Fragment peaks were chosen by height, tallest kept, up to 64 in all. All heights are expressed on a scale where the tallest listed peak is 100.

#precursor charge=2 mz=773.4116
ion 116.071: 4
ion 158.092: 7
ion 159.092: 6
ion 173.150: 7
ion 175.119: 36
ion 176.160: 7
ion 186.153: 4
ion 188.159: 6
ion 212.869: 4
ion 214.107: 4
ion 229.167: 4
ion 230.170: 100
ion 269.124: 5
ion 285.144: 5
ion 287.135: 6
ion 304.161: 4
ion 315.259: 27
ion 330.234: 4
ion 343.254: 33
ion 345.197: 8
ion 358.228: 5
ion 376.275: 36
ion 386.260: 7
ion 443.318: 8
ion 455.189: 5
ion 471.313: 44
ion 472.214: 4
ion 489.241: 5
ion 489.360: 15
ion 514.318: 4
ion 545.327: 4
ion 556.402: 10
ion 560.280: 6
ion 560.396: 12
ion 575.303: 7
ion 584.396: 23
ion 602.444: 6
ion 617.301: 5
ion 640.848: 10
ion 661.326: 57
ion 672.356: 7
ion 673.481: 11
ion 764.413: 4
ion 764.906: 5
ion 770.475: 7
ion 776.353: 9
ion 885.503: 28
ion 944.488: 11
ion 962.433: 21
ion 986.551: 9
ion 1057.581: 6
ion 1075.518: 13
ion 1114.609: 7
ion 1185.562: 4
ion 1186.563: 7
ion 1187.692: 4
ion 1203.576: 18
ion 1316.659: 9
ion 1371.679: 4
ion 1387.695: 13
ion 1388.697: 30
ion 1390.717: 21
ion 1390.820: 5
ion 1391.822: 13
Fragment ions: y1 at 175.119, y2 at 304.161, y4 at 489.241, y5 at 560.280, y6 at 661.326, y7 at 776.353, y8 at 962.433, y9 at 1075.518, y10 at 1203.576, b1 at 343.254, b2 at 471.313, b3 at 584.396, b4 at 770.475, b5 at 885.503, b6 at 986.551, b7 at 1057.581, b8 at 1114.609, y1-NH3 at 158.092, y2-NH3 at 287.135, y4-NH3 at 472.214, y10-H2O at 1185.562, a1 at 315.259, a2 at 443.318, a3 at 556.402, precursor-H2O^2+ at 764.413, precursor-NH3^2+ at 764.906, W immonium at 159.092, tag ion at 230.170
Match: (tmt)-LQIWDTAGQER
Estimated confidence: 80%
Alternatives: (tmt)-LQLWDTAGQER (confidence 15%)
Neutral mass: 1544.809 Da

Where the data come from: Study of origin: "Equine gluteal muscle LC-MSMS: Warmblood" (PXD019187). This one is from Equus caballus. The study asks which molecular changes drive myofibrillar myopathy (MFM) in Warmblood horses. Gluteus medius biopsies from 5 MFM and 4 control Warmblood horses were profiled by TMT10 quantitative proteomics alongside a separate mRNA-seq dataset. Experimental condition: strain: Warmblood; material: gluteus medius muscle; mixed groups: myofibrillar myopathy and control horses in one TMT10 set; extract: RIPA buffer protein extract, tryptic peptides. Proteins were cut into peptides with trypsin. Spectrometer: Q Exactive HF.